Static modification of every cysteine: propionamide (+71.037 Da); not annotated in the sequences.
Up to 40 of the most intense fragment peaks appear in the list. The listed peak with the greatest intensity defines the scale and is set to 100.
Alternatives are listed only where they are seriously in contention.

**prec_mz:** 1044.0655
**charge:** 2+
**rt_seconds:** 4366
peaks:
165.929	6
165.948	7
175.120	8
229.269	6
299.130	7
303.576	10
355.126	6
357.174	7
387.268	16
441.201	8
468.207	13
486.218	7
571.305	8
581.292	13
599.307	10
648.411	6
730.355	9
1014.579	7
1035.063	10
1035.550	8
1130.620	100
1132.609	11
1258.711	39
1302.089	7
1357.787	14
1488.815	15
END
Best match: EGADLLMVKPGTPYLDIVR (confidence 90%)
Elemental formula: C94H155N23O28S | Precursor error: +1.5 ppm | Protein: Delta-aminolevulinic acid dehydratase (ALAD, Q58DK5) | Residues: 244-262 | Protein's organism: Bos taurus | Residues the ladder does not order: E1-L5, P10-D16, I17-V18
Fragment assignments:
y1: 175.120
y3: 387.268
y10: 1130.620
y11: 1258.711
y12: 1357.787
y13: 1488.815
b5: 486.218
b6: 599.307
b7: 730.355
b4-H2O: 355.126
b5-H2O: 468.207
b6-H2O: 581.292
a6: 571.305
p-H2O++: 1035.063
p-NH3++: 1035.550
internal GADL: 357.174

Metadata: Biological source: Bos taurus. The peptides result from digestion with trypsin. Tandem mass spectra were obtained on Q Exactive HF.